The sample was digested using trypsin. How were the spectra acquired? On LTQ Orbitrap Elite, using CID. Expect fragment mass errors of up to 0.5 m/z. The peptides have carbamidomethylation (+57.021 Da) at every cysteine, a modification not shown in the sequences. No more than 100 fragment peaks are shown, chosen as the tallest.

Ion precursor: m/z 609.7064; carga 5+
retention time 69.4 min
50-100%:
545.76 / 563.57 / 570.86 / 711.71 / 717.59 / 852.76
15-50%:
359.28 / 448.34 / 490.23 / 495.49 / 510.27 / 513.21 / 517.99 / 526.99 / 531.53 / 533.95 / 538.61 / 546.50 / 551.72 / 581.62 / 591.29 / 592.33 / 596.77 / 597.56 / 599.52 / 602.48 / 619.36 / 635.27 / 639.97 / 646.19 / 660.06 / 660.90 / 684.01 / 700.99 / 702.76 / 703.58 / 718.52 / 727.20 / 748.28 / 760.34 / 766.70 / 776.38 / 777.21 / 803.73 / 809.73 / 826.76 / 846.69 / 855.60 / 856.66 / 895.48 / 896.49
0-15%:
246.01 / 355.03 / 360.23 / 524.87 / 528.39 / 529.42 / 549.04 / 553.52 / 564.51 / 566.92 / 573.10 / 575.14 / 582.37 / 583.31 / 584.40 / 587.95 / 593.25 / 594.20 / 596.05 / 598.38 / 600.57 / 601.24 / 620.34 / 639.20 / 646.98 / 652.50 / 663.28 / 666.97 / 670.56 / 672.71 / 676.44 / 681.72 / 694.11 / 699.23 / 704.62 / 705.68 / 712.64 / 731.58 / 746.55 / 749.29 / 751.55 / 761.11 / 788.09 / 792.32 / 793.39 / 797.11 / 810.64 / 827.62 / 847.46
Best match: TDKVYYHHTGHIGGIK[+42.0106]QATFEEMIAR
Confidence: likely
Also possible: TDK[+42.0106]VYYHHTGHIGGIKQATFEEMIAR (unlikely)
Observed mass: 3043.496 Da
Ion assignments under the best match: 717.59: b19+++, 748.28: y6, 619.36: y5, 359.28: y3, 490.23: y4, 895.48: y7, 246.01: y2, 749.29: y6 isotope, 360.23: y3 isotope, 797.11: y14++, 620.34: y5 isotope